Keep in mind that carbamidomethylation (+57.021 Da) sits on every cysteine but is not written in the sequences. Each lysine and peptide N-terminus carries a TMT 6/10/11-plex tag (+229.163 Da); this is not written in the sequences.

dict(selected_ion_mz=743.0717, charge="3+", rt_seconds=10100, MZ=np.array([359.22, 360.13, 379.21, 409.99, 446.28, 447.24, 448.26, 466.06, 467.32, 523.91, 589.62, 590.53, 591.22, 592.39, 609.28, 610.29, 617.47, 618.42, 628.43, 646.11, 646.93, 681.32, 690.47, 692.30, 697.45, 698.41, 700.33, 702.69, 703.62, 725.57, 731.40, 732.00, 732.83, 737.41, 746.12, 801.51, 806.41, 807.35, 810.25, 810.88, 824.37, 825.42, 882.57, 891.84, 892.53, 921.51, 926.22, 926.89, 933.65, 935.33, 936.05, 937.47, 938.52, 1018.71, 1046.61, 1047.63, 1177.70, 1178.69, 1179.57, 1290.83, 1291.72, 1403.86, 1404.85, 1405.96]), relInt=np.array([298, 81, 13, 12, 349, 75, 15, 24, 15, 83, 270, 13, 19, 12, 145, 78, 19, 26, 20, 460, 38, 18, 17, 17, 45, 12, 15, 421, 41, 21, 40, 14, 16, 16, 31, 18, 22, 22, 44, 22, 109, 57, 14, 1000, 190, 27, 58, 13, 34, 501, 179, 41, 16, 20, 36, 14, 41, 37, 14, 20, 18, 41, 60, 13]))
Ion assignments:
359.22,y3
446.28,y4
609.28,y5
824.37,y7
937.47,y8
690.47,b4
933.65,b6
1046.61,b7
523.91,b7++
1177.70,b8
589.62,b8++
646.11,b9++
1403.86,b10
702.69,b10++
746.12,b11++
810.25,b12++
891.84,b13++
935.33,b14++
806.41,y7-H2O
926.22,b14-H2O++
360.13,y3 M+1
447.24,y4 M+1
825.42,y7 M+1
938.52,y8 M+1
1047.63,b7 M+1
1178.69,b8 M+1
Rank 1: YLALQDLMLLSQYSPSR, probability 0.99
PTMs: only the fixed ones; Elemental formula: C98[13C]4H164N23[15N]O29S; Monoisotopic mass: 2226.1921 Da; Error: +0.5 ppm; Share of listed intensity explained: 78%; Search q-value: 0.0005; Protein match: Nucleoporin NDC1 (NDC1, Q9BTX1); Protein's organism: Homo sapiens; Precursor neutral mass: 2226.193 Da; Order not fixed by the main ion series: Y1-L4, Q5-D6, P15-R17

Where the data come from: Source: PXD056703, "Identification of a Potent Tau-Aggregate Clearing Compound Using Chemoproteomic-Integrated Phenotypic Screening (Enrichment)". Material from Homo sapiens was analysed. Live SH-SY5Y cells treated with probe (5 µM) ± competitor (25 µM) 30 min; lysis, CuAAC click to biotin-azide, MeOH/CHCl3 precipitation, reduction/alkylation, streptavidin enrichment, on-bead trypsin digestion, TMT labelling, fractionation; Orbitrap Fusion Lumos. The proteins underwent trypsin digestion. Instrument = Orbitrap Fusion Lumos; fragmentation = CID. Fragment m/z values are accurate only to about 0.5.